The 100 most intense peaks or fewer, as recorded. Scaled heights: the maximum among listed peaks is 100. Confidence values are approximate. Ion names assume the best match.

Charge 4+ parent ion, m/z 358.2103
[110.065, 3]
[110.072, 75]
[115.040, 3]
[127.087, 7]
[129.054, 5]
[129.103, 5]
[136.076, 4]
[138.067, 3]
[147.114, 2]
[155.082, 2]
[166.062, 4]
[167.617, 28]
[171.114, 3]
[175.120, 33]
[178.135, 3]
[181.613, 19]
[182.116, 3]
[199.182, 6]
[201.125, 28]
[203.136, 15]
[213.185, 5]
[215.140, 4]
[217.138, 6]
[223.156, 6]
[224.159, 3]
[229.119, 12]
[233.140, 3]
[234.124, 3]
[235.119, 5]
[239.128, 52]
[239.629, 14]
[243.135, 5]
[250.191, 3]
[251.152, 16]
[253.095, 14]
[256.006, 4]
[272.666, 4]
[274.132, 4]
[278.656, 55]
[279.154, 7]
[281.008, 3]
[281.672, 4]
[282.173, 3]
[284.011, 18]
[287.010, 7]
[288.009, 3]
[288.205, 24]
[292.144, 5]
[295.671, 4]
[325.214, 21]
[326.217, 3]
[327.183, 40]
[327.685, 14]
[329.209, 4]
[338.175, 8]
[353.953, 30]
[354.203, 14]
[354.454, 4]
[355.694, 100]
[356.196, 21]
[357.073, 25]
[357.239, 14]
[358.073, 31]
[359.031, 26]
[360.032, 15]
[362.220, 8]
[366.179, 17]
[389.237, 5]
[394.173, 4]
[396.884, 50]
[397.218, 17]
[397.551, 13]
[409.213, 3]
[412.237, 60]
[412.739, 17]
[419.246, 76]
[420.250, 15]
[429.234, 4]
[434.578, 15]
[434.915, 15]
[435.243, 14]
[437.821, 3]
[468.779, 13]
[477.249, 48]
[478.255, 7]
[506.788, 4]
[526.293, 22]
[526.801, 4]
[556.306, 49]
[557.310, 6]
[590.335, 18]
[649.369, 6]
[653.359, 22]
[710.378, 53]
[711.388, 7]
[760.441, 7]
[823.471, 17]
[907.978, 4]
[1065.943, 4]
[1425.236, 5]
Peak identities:
ion	m/z
immonium H	110.07
b3(3+)	127.09
int GP	155.08
int LG	171.11
y1	175.12
b3-NH3(2+)	181.61
b3-NH3(2+) isotope	182.12
int DL-CO	201.13
int LH-CO	223.16
int DL	229.12
int PH	235.12
b4-NH3(2+)	239.13
b4-NH3(2+) isotope	239.63
int LH	251.15
int HD	253.10
y4(2+)	278.66
y2	288.21
int GPH	292.14
b5-NH3(2+)	295.67
y5(2+)	327.18
y5(2+) isotope	327.69
precursor-NH3(4+)	353.95
precursor-NH3(4+) isotope	354.20
precursor-NH3(4+) 2nd isotope	354.45
y6(2+)	355.69
y6(2+) isotope	356.20
b3-NH3	362.22
int LHD	366.18
b7(2+)	389.24
y10(3+)	396.88
y10(3+) isotope	397.22
y10(3+) 2nd isotope	397.55
y7(2+)	412.24
y7(2+) isotope	412.74
y3	419.25
y3 isotope	420.25
y11(3+)	434.58
y11(3+) isotope	434.92
y8(2+)	468.78
b4-NH3	477.25
b4-NH3 isotope	478.26
y9(2+)	526.29
y4	556.31
y4 isotope	557.31
b5-NH3	590.34
y5	653.36
y6	710.38
b7-NH3	760.44
y7	823.47
Matches:
1) KLHDLLGPHMLR 0.99
Mods: none | Calculated monoisotopic mass: 1428.8024 Da | Mass error: +6.8 ppm

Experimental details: The origin of the sample is Homo sapiens. Enzyme: trypsin. Fragmentation was done with HCD.